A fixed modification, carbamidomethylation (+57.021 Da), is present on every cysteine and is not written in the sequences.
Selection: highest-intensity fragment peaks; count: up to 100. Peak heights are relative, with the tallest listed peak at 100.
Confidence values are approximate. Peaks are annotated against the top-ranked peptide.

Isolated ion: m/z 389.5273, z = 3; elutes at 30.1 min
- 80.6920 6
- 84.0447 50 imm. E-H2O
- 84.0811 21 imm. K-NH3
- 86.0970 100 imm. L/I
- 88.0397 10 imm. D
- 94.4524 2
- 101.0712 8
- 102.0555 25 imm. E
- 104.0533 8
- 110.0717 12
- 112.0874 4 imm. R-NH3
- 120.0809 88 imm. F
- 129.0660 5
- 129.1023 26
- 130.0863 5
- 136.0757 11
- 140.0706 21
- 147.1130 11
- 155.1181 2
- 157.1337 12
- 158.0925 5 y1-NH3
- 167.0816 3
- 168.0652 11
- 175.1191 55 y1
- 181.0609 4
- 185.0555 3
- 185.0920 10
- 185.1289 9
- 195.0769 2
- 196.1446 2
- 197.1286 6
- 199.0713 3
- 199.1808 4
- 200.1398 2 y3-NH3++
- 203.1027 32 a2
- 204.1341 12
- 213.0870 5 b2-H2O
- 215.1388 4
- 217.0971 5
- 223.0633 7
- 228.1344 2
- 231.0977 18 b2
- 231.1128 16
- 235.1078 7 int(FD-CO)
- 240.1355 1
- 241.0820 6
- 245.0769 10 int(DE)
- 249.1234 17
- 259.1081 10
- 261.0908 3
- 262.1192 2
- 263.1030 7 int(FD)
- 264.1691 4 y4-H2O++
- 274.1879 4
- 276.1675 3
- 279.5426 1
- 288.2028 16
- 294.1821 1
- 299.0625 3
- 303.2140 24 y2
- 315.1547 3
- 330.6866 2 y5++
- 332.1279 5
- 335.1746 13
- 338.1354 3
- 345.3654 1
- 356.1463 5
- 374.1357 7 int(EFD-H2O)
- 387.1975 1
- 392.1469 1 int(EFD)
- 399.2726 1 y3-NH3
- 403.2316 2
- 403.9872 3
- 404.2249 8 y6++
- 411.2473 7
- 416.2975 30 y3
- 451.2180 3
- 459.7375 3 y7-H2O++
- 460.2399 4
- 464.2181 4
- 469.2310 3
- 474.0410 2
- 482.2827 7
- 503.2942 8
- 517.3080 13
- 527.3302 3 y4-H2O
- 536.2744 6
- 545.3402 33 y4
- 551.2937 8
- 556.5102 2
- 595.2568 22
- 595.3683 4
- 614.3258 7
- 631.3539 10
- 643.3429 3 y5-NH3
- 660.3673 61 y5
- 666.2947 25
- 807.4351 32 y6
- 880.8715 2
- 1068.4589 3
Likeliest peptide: TEEFDELKR (99%)
Molecular formula: C50H79N13O19; Mass error: -1.2 ppm; Share of listed intensity explained: 58%; Cleavages seen: 7 of 8; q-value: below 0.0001; Order taken from the database: T1-E2

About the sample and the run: Source organism: Schistosoma mansoni. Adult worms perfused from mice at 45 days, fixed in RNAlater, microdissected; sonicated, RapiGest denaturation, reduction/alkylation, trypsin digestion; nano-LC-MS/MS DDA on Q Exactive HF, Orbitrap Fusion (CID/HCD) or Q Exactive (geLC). Sample details: material: esophageal fragment; time: adult, 45 days after mouse infection. The peptides come from proteins digested with trypsin.